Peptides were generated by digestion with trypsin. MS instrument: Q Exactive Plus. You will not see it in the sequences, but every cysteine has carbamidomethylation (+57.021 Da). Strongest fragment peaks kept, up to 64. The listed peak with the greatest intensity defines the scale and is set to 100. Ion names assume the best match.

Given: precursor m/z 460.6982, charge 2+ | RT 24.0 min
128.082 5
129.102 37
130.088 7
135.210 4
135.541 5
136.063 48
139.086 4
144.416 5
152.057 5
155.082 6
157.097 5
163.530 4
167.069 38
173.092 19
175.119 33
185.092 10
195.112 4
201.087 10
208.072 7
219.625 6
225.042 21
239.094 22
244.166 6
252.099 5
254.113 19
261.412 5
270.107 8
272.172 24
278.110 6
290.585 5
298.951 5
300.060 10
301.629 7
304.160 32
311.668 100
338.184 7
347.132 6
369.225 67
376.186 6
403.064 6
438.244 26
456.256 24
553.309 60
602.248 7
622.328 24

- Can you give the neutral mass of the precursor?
  Result 919.382 Da; calc: (m/z − 1.00728) × 2.

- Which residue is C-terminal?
  It is arginine (R).

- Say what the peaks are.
  y1 = 175.119; y2 = 272.172; y3 = 369.225; y4 = 456.256; y5 = 553.309; b2 = 201.087; y4-H2O = 438.244; y4-H2O^2+ = 219.625; y6-H3PO4 = 622.328; y6-H3PO4^2+ = 311.668; y7-H3PO4^2+ = 376.186; b3-H3PO4 = 270.107; a2 = 173.092; int PS-CO = 157.097; int PS = 185.092; int PP = 195.112

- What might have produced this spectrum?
  - AES(ph)PSPPR, probability 99%

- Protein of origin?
  Motor neuron and pancreas homeobox protein 1 (MNX1, P50219), residues 75 to 82.

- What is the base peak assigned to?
  The peak at m/z 311.668 comes from y6-H3PO4^2+, that is, the last 6 residues (SPSPPR), charge 2+ after loss of phosphoric acid.

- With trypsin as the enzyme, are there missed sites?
  No, none.